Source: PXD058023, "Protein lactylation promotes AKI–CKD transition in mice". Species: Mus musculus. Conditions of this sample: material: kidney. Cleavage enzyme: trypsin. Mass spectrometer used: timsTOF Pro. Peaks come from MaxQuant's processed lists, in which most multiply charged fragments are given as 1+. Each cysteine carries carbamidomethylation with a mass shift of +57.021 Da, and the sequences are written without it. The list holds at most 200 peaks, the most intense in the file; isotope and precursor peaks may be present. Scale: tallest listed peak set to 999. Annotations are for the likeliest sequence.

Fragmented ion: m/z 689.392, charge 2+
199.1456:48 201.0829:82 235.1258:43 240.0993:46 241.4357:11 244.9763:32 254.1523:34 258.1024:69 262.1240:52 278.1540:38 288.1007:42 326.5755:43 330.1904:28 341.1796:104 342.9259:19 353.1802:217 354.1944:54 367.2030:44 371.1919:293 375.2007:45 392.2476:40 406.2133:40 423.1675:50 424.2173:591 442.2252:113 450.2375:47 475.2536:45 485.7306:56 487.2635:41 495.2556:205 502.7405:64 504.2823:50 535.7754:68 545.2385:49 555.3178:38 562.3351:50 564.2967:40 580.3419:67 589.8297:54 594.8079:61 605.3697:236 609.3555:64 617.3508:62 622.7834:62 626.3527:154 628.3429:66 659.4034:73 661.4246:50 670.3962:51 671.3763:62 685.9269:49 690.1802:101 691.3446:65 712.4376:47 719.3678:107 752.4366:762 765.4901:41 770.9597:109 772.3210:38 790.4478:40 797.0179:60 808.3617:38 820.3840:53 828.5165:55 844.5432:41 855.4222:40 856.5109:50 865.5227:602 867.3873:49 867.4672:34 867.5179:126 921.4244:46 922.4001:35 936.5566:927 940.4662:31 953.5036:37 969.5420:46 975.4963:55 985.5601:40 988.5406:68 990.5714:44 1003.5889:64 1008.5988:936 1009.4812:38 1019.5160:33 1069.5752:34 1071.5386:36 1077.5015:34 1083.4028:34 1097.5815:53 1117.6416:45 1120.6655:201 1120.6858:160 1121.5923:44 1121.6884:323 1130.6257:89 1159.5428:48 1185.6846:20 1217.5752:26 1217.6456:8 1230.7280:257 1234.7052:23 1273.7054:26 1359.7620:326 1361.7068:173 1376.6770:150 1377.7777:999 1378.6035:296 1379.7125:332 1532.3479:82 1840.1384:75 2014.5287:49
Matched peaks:
278.1540: y2
605.3697: y4
752.4366: y5
865.5227: y6
936.5566: y7
1120.6858: y9
371.1919: b3
442.2252: b4
626.3527: b6
990.5714: y8-NH3
240.0993: b2-H2O
353.1802: b3-H2O
424.2173: b4-H2O
495.2556: b5-H2O
969.5420: b8-H2O
1377.7777: prec
Plausible peptides:
1. EQLAAIFK(hib)LMK	very likely
Formula: C64H108N14O17S | Cleavages seen: 7 of 10